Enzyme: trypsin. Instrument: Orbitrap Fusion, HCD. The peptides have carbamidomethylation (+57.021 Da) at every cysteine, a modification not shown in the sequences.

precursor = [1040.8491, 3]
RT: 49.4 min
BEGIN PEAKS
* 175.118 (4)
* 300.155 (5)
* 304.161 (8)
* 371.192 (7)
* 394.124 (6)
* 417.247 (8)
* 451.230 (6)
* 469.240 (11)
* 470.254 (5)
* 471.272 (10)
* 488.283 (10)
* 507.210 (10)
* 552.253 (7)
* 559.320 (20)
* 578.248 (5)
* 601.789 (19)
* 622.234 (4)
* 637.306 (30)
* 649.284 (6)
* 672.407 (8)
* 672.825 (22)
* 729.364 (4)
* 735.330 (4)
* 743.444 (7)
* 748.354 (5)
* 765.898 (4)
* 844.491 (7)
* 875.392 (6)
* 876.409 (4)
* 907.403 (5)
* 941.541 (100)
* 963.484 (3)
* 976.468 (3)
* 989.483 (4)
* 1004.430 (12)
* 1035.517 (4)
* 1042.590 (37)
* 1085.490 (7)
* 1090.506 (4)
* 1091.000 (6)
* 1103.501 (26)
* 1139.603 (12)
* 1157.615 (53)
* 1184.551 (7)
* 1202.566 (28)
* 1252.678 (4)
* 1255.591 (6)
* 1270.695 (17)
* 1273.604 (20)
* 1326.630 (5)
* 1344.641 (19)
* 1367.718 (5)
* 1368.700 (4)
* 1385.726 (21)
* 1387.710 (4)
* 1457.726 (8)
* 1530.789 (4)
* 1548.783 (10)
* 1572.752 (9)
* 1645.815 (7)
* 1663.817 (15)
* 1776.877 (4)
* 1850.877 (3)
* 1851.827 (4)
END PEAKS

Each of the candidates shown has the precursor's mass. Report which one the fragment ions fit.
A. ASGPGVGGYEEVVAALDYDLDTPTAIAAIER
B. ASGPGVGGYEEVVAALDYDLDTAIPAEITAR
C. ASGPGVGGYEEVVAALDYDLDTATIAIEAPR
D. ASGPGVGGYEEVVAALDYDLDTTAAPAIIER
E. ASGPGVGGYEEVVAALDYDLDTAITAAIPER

Option A. Compare the matched b and y ions: 25 for A, 21 for B, 21 for C, 23 for D and 22 for E.

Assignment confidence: 99%
Assignments:
mz,ion
175.118,y1
300.155,int(ALD)
304.161,y2
371.192,int(AALD)
394.124,int(DYD)
417.247,y3
451.230,b6-H2O
469.240,b6
471.272,y9(2+)
488.283,y4
507.210,int(LDYD)
559.320,y5
672.407,y6
743.444,y7
765.898,y14-H2O(2+)
844.491,y8
875.392,b10
941.541,y9
1004.430,b11
1042.590,y10
1085.490,b12-H2O
1103.501,b12
1139.603,y11-H2O
1157.615,y11
1184.551,b13-H2O
1202.566,b13
1252.678,y12-H2O
1255.591,b14-H2O
1270.695,y12
1273.604,b14
1344.641,b15
1367.718,y13-H2O
1368.700,y13-NH3
1385.726,y13
1457.726,b16
1530.789,y14-H2O
1548.783,y14
1572.752,b17
1645.815,y15-H2O
1663.817,y15